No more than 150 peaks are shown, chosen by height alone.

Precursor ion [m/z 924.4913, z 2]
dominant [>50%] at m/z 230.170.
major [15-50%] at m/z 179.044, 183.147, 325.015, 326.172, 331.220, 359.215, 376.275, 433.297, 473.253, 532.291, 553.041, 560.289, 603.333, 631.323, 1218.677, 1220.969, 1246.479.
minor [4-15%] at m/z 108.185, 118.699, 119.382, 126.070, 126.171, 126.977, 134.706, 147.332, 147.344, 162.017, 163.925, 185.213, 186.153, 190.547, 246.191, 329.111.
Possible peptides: {"[TMT6plex]-ENSAPLEENTTGK[TMT6plex]": "secure"}
Modified residues: a TMT 6/10/11-plex tag on the N-terminus and a TMT 6/10/11-plex tag on K13
Backbone bonds with an ion: 6 of 12
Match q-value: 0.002
Protein match: Zinc finger protein 131 (ZNF131, P52739)
Protein's organism: Homo sapiens
Observed mass: 1846.968 Da
Peak assignments: 376.275 [y1 +K[TMT6plex]] | 433.297 [y2 +G] | 359.215 [b1 +[TMT6plex]-E] | 473.253 [b2 +N] | 560.289 [b3 +S] | 631.323 [b4 +A] | 331.220 [a1] | 532.291 [a3] | 603.333 [a4] | 230.170 [cleaved tag]

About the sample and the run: Origin (species): Homo sapiens. The study measures time-resolved protein secretion of the hepatocyte cell lines HepG2 and HepaRG after acute-phase stimulation with IL1b or IL6, using short serum-free collection windows over several days. It also tests ADAM and matrix metalloprotease inhibitors, such as TAPI-0, for their effect on cell surface shedding. Samples were multiplexed with TMT labels. Recorded for this sample: material: secretome (cell culture supernatant). Proteolysis: trypsin. Instrument of acquisition: Q Exactive.